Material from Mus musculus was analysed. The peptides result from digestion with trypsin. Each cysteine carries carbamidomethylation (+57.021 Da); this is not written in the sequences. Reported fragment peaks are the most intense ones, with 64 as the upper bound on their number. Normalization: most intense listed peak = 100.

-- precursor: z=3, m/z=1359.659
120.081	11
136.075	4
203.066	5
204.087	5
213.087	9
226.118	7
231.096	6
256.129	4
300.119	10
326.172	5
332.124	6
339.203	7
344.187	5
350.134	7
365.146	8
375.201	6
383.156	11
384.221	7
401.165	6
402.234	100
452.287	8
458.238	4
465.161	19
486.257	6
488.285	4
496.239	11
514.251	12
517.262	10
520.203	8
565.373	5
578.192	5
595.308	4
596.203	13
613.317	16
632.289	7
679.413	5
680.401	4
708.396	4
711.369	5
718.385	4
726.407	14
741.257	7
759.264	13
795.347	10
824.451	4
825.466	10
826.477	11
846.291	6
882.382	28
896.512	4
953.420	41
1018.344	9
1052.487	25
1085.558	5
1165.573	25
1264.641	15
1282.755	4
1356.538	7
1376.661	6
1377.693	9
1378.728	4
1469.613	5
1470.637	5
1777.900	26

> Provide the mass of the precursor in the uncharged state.
4075.955 Da; that is (m/z − 1.00728) times 3.

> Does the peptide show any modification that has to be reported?
No, there is none to report.

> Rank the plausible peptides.
DSFDMYSGDPQLLLNFLTEIPDSTLVLVASYDDPGTK
Estimated probability: 99%

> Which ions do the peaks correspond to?
y4: 402.234
y5: 517.262
y6: 632.289
y7: 795.347
y8: 882.382
y9: 953.420
y10: 1052.487
y11: 1165.573
y12: 1264.641
b2: 203.066
b3: 350.134
b4: 465.161
b5: 596.203
b6: 759.264
b7: 846.291
b9: 1018.344
b12: 1356.538
b13: 1469.613
y4-H2O: 384.221
b3-H2O: 332.124
b5-H2O: 578.192
b6-H2O: 741.257
int DP: 213.087
int PQ: 226.118
int TE: 231.096
int PGT: 256.129
int PDS: 300.119
int IPD: 326.172
int PQL: 339.203
int LNF: 375.201
int PDST: 401.165
int PQLL: 452.287
int LLNF: 488.285
int PDSTL: 514.251
int PQLLL: 565.373
int PDSTLV: 613.317
int PQLLLN: 679.413
immonium F: 120.081
immonium Y: 136.075

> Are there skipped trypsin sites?
Count: 0.

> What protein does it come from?
Protein FAM3D (Fam3d, P97805), residues 116 to 152.

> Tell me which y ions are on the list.
y4, y5, y6, y7, y8, y9, y10, y11 and y12.